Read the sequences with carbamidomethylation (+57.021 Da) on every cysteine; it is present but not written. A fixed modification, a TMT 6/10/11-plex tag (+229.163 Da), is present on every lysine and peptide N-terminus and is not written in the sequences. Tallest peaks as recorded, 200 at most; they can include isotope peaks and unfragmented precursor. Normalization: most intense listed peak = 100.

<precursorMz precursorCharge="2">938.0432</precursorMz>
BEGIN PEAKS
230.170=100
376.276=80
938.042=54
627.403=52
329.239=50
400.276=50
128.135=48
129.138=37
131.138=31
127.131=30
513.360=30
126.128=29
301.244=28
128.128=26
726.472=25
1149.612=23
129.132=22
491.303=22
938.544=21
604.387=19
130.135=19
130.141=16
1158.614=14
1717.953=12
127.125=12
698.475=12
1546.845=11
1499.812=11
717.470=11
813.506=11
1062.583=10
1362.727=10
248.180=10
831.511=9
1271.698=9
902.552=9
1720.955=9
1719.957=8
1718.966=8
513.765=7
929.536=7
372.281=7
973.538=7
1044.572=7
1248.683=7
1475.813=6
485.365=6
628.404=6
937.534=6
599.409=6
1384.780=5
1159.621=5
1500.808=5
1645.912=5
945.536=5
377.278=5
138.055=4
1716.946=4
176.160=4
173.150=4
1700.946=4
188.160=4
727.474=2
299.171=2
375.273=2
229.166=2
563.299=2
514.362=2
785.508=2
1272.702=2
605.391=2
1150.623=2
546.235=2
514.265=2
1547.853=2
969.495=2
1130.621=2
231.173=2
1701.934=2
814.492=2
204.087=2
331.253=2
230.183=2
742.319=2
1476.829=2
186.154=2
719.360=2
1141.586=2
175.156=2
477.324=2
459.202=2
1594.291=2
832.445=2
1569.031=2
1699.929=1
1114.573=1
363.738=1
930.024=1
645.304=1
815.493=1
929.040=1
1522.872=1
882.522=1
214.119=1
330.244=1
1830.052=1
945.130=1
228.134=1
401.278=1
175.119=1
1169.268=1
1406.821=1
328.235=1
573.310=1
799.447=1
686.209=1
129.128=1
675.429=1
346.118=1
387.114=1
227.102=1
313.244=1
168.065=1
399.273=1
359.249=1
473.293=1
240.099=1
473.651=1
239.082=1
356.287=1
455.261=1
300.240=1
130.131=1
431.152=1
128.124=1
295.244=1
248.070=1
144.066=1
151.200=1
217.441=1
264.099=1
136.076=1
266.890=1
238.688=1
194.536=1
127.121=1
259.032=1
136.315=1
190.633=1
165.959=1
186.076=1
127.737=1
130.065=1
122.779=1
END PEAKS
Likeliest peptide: VALNVSCANLLDK [0.99]
Chemical formula: C76[13C]8H145N19[15N]2O24S
Theoretical neutral mass: 1874.0701 Da
Error: +0.9 ppm
Share of listed intensity explained: 86%
Backbone bonds with an ion: 12 of 12
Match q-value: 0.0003
Protein match: Copine-3 (CPNE3, O75131)
Protein positions: 9-21
Residues the ladder does not order: none
Peak labels: 126.128 = tag reporter | 127.121 = tag reporter | 127.125 = tag reporter | 127.131 = tag reporter | 128.124 = tag reporter | 128.128 = tag reporter | 128.135 = tag reporter | 129.128 = tag reporter | 129.132 = tag reporter | 129.138 = tag reporter | 130.131 = tag reporter | 130.135 = tag reporter | 130.141 = tag reporter | 131.138 = tag reporter | 214.119 = internal NV | 228.134 = internal LN | 230.170 = intact tag | 231.173 = intact tag iso1 | 248.070 = internal SC | 299.171 = internal ALN | 301.244 = a1 | 329.239 = b1 | 330.244 = b1 iso1 | 346.118 = internal CAN | 359.249 = y1-NH3 | 372.281 = a2 | 376.276 = y1 | 377.278 = y1 iso1 | 400.276 = b2 | 401.278 = b2 iso1 | 459.202 = internal CANL | 473.293 = y2-H2O | 485.365 = a3 | 491.303 = y2 | 513.360 = b3 | 514.362 = b3 iso1 | 599.409 = a4 | 604.387 = y3 | 605.391 = y3 iso1 | 627.403 = b4 | 628.404 = b4 iso1 | 698.475 = a5 | 717.470 = y4 | 726.472 = b5 | 727.474 = b5 iso1 | 785.508 = a6 | 813.506 = b6 | 814.492 = y5-NH3 | 815.493 = y5-NH3 iso1 | 831.511 = y5 | 902.552 = y6 | 929.040 = precursor-H2O++ | 929.536 = precursor-NH3++ | 938.042 = precursor++ | 938.544 = precursor++ iso1 | 945.536 = a7 | 973.538 = b7 | 1044.572 = b8 | 1062.583 = y7 | 1130.621 = a9 | 1141.586 = b9-NH3 | 1149.612 = y8 | 1150.623 = y8 iso1 | 1158.614 = b9 | 1159.621 = b9 iso1 | 1248.683 = y9 | 1271.698 = b10 | 1272.702 = b10 iso1 | 1362.727 = y10 | 1384.780 = b11 | 1475.813 = y11 | 1476.829 = y11 iso1 | 1499.812 = b12 | 1500.808 = b12 iso1 | 1546.845 = y12 | 1547.853 = y12 iso1

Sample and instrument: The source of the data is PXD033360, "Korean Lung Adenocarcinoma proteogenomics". The sample was taken from Homo sapiens. Proteins were digested with trypsin. Fragmentation by HCD; spectra measured on Q Exactive.